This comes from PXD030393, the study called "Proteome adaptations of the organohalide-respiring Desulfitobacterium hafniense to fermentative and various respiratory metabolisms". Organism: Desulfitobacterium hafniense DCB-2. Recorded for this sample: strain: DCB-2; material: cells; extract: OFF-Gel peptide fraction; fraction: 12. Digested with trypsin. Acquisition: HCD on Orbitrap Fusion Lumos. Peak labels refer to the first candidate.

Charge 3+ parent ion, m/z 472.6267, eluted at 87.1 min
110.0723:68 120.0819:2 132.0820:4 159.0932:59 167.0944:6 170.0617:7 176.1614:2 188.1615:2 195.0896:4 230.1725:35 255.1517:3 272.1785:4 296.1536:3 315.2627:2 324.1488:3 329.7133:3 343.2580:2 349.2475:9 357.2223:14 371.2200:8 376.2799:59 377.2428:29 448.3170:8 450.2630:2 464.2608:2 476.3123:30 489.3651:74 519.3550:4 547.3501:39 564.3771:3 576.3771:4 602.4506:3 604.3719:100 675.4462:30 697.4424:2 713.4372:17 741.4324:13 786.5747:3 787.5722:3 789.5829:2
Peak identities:
ion	m/z
y(1) +K(+229.16)	376.2799
y(2) +L	489.3651
y(3) +W	675.4462
b(1) +(+229.16)-F	377.2428
b(2) +V	476.3123
b(3) +A	547.3501
b(4) +G	604.3719
b(5) +H	741.4324
b(5)(2+)	371.2200
b(6)(2+) +W	464.2608
y(3)-17(2+)	329.7133
a(1)	349.2475
a(2)	448.3170
a(3)	519.3550
a(4)	576.3771
a(5)	713.4372
int GH-28	167.0944
int GH	195.0896
int HW-28	296.1536
int HW	324.1488
imm. H	110.0723
imm. F	120.0819
imm. W	159.0932
whole tag	230.1725
Proposed sequence: (+229.16)-FVAGHWLK(+229.16) - 0.99
Modifications: a TMT 6/10/11-plex tag on the N-terminus and a TMT 6/10/11-plex tag on K8 | Elemental formula: C64[13C]8H108N14[15N]2O13 | Error: +6.5 ppm | Bonds covered: 7 of 7 | Protein match: Uncharacterized protein (Dhaf_1524, B8FP51)